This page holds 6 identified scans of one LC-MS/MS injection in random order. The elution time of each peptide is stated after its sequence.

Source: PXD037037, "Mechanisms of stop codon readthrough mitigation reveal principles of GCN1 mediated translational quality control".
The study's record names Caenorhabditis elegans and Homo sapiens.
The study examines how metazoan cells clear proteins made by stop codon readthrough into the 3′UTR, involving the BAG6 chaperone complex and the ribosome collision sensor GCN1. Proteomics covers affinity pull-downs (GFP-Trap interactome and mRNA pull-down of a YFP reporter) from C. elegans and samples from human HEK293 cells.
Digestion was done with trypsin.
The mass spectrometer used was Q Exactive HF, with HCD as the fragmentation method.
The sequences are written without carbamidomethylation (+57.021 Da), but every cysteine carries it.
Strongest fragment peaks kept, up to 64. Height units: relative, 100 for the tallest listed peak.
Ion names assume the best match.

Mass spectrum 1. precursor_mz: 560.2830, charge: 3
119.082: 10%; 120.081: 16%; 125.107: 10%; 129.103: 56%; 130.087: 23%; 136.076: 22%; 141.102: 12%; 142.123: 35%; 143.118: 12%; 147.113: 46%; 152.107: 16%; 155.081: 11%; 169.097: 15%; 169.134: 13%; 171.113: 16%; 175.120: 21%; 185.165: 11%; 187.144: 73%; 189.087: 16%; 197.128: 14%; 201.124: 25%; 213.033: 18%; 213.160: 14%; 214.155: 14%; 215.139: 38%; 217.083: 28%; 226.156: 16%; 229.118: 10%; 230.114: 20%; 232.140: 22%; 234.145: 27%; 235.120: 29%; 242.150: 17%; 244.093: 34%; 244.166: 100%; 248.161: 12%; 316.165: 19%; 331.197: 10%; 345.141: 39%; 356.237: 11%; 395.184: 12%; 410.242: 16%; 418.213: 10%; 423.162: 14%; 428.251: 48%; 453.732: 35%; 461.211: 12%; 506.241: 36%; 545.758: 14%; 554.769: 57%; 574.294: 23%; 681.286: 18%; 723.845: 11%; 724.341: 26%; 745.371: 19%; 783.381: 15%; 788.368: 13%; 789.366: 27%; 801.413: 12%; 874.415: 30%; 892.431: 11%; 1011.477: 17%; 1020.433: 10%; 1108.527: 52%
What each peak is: y1 +K = 147.113 | y2 +P = 244.166 | y3 +S = 331.197 | y4 +P = 428.251 | y7 +TSE = 745.371 | y8 +E = 874.415 | y9 +H = 1011.477 | y9^2 = 506.241 | y10 +P = 1108.527 | y10^2 = 554.769 | y14^2 = 783.381 | b2 +LT = 215.139 | y1-H2O = 129.103 | y1-NH3 = 130.087 | y2-H2O = 226.156 | y4-H2O = 410.242 | y10-H2O^2 = 545.758 | y13-H2O^2 = 723.845 | y13-NH3^2 = 724.341 | b2-H2O = 197.128 | a2 = 187.144 | int TS = 189.087 | int DL-CO = 201.124 | int SE = 217.083 | int DL = 229.118 | int TQ = 230.114 | int PH = 235.120 | int QD = 244.093 | int TQD = 345.141 | int PHETSE = 681.286
Assignment: LTQDLPHETSEPSPK (confidence 99%)
RT (min): 49.4

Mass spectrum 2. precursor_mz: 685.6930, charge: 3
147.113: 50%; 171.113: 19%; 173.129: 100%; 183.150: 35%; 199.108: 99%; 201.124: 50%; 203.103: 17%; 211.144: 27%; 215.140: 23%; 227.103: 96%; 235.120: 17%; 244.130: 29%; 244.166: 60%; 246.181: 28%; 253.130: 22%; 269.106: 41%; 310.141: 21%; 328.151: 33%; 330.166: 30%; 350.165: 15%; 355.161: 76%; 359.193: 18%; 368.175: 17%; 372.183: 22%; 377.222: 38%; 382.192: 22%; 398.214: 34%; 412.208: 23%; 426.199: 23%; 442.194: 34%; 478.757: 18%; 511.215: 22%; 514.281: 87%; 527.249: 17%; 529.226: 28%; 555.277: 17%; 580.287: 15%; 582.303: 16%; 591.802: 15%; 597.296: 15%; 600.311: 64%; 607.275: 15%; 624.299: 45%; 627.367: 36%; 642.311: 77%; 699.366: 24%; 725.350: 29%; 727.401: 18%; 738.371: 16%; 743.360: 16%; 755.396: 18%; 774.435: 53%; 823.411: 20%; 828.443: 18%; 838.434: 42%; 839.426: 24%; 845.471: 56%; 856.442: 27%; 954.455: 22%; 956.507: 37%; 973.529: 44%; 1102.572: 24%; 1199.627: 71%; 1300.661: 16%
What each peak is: y1 +K = 147.113 | y2 +V = 246.181 | y3 +M = 377.222 | y4 +H = 514.281 | y5 +I = 627.367 | y6 +F = 774.435 | y7 +A = 845.471 | y8 +Q = 973.529 | y9 +E = 1102.572 | y10 +P = 1199.627 | y10^2 = 600.311 | y11 +T = 1300.661 | b2 +LP = 211.144 | b5 +TEN = 555.277 | b6 +S = 642.311 | b7 +L = 755.396 | b8 +T = 856.442 | y7-NH3 = 828.443 | y8-NH3 = 956.507 | y8-NH3^2 = 478.757 | y10-NH3^2 = 591.802 | b6-H2O = 624.299 | b7-NH3 = 738.371 | b8-H2O = 838.434 | a2 = 183.150 | a7 = 727.401 | int PT-CO = 171.113 | int SL-CO = 173.129 | int PT = 199.108 | int SL = 201.124 | int LT = 215.140 | int PE = 227.103 | int HM = 269.106 | int PTE-H2O = 310.141 | int PTE = 328.151 | int PEQ = 355.161 | int HMV = 368.175 | int IHM = 382.192 | int PEQA = 426.199 | int PTEN = 442.194 | int PTENS = 529.226
Assignment: LPTENSLTPEQAFIHMVK (confidence 98%)
RT (min): 139.8

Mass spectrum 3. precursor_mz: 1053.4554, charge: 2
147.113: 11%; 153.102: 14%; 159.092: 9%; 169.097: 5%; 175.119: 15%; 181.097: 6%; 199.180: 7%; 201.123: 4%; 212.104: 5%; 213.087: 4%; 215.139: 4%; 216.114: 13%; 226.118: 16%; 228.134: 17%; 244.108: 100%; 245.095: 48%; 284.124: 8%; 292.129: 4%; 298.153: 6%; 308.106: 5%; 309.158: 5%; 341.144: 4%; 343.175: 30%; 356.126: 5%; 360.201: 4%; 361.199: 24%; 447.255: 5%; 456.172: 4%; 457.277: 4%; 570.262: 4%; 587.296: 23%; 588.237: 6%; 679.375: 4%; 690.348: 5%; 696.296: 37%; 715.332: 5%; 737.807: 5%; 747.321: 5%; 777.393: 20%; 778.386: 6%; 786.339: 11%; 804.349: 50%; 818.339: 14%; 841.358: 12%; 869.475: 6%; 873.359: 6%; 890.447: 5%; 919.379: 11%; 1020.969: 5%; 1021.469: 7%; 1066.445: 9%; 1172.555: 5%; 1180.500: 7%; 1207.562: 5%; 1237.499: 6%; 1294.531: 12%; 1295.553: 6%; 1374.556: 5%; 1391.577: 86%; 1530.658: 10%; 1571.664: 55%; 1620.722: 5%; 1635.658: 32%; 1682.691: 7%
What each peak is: y1 +R = 175.119 | y2 +W = 361.199 | y4 +PE = 587.296 | y5 +C = 747.321 | y6 +G = 804.349 | y7 +D = 919.379 | y8 +F = 1066.445 | y9 +N = 1180.500 | y10 +G = 1237.499 | y11 +G = 1294.531 | y12 +P = 1391.577 | y12^2 = 696.296 | y14 +PM[Oxidation] = 1635.658 | y14^2 = 818.339 | b2 +GW = 244.108 | b3 +V = 343.175 | b6 +QPM[Oxidation] = 715.332 | y4-NH3 = 570.262 | y6-H2O = 786.339 | y12-NH3 = 1374.556 | y14-CH4SO = 1571.664 | y15-H2O^2 = 873.359 | a2 = 216.114 | int PGG = 212.104 | int QP = 226.118 | int VQ = 228.134 | int PM[Oxidation] = 245.095 | imm(W) = 159.092
Assignment: GWVQPM[Oxidation]PGGNFDGCPEWR (confidence 99%)
RT (min): 117.5

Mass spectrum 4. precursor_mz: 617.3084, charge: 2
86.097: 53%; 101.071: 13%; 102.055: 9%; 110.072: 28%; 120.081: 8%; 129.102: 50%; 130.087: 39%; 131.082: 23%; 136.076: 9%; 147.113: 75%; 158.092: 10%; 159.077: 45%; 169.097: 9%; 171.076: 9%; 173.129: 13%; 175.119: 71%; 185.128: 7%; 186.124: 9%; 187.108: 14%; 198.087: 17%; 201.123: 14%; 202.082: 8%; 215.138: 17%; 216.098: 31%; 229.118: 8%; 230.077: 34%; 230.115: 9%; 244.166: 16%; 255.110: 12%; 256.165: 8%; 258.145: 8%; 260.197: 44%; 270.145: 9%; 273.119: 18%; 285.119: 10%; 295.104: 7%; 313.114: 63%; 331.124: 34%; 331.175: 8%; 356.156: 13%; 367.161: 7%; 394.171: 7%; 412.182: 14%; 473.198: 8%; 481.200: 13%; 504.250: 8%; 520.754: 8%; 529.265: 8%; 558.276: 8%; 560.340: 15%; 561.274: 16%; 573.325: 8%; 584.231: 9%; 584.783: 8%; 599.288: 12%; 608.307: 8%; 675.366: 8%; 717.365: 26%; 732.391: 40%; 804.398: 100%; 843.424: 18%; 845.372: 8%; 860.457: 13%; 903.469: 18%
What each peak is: y1 +K = 147.113 | y2 +L = 260.197 | y5 +SNV = 560.340 | y6 +D = 675.366 | y7 +G = 732.391 | b2 +TG = 159.077 | b3 +G = 216.098 | b4 +G = 273.119 | y1-H2O = 129.102 | y1-NH3 = 130.087 | y8-NH3 = 843.424 | y11-H2O^2 = 529.265 | y12-NH3^2 = 558.276 | b3-H2O = 198.087 | b4-H2O = 255.110 | b5-H2O = 356.156 | a2 = 131.082 | precursor-H2O^2 = 608.307 | imm(L/I) = 86.097 | imm(Q) = 101.071
Assignment: TGGGTQGDSNVLK (confidence 99%)
RT (min): 25.4

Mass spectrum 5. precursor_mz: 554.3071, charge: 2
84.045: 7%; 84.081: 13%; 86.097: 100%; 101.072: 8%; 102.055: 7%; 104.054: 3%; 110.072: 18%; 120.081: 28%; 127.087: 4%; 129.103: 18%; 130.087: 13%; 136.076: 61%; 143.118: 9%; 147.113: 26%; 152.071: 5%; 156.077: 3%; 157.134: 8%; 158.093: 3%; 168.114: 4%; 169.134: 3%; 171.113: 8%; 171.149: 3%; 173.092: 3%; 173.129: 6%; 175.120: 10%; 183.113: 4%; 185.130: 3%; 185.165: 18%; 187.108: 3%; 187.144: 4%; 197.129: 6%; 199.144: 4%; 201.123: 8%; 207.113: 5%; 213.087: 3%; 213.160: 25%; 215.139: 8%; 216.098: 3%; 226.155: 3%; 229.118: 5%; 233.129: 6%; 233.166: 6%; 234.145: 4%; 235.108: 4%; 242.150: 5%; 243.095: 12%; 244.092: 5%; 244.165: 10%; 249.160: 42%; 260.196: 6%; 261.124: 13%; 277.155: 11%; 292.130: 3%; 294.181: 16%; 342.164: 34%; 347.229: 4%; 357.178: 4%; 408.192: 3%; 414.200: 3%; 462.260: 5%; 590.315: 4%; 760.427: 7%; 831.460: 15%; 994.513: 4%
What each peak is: y1 +K = 147.113 | y2 +S = 234.145 | y3 +L = 347.229 | y4 +D = 462.260 | y5 +Q = 590.315 | y7 +GL = 760.427 | y8 +A = 831.460 | y9 +Y = 994.513 | b2 +LY = 277.155 | y1-H2O = 129.103 | y1-NH3 = 130.087 | a2 = 249.160 | int GL-CO = 143.118 | int GL = 171.113 | int LS-CO = 173.129 | int LS-H2O = 183.113 | int LS = 201.123 | int YA-CO = 207.113 | int QD-CO = 216.098 | int DL = 229.118 | int YA = 235.108 | int LQ = 242.150 | int QD = 244.092 | int YAG = 292.130 | int LQD = 357.178 | int GLQD = 414.200 | imm(Q-NH3) = 84.045 | imm(K-NH3) = 84.081 | imm(L/I) = 86.097 | imm(Q) = 101.072 | imm(Y) = 136.076
Assignment: LYAGLQDLSK (confidence 99%)
RT (min): 88.7

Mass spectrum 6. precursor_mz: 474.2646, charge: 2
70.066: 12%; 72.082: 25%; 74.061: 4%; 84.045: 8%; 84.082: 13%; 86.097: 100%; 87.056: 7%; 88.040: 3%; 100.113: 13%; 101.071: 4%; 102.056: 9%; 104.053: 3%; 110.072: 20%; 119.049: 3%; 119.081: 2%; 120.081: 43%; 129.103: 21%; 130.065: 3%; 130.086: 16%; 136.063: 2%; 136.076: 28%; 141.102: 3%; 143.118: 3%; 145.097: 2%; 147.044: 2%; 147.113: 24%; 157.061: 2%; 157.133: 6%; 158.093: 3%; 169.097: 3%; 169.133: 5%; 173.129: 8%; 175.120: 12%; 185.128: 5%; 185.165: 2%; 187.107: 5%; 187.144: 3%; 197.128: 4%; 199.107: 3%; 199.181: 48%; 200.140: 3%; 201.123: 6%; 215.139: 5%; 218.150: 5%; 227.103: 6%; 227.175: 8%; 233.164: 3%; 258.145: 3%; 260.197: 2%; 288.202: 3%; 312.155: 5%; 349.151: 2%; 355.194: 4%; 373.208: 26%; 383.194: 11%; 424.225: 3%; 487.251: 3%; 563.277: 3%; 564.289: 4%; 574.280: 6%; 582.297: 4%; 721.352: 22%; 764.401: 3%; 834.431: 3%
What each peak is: y1 +K = 147.113 | y3 +PE = 373.208 | y4 +N = 487.251 | y5 +S = 574.280 | y6 +F = 721.352 | y7 +I = 834.431 | b2 +LI = 227.175 | y1-H2O = 129.103 | y1-NH3 = 130.086 | y2-H2O = 258.145 | y3-H2O = 355.194 | a2 = 199.181 | int PE-CO = 199.107 | int PE = 227.103 | int FSN = 349.151 | imm(P) = 70.066 | imm(E-H2O) = 84.045 | imm(K-NH3) = 84.082 | imm(L/I) = 86.097 | imm(N) = 87.056 | imm(E) = 102.056 | imm(F) = 120.081
Assignment: LIFSNPEK (confidence 99%)
RT (min): 67.6